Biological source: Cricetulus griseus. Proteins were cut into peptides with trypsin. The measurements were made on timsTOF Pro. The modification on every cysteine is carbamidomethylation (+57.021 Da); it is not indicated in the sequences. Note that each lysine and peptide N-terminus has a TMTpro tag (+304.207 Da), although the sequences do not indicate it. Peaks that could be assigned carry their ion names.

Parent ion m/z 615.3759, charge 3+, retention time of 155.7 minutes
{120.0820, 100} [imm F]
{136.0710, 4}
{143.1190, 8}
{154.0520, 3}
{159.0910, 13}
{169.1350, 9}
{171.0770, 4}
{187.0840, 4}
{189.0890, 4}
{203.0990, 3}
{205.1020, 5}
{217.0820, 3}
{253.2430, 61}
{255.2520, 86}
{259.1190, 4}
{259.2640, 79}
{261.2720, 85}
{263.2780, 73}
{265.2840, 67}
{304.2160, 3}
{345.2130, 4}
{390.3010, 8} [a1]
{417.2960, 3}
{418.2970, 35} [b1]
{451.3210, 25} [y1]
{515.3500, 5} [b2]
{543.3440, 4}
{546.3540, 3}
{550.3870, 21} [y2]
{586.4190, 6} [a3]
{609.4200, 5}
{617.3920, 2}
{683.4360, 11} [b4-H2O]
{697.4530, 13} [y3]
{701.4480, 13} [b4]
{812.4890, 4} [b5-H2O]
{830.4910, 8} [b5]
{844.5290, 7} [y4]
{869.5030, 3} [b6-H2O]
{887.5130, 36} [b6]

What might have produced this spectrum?
LPVSEGIFFVK [0.99]

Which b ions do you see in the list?
b1, b2, b4, b5 and b6.

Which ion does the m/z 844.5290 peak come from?
Identity of m/z 844.5290: y4 - the last 4 residues (FFVK), charge 1+.

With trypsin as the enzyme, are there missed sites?
No, none.

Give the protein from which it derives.
Alpha-mannosidase (H671_3g9977, A0A061IEI3), residues 529 to 539 (shared; other genes: 1).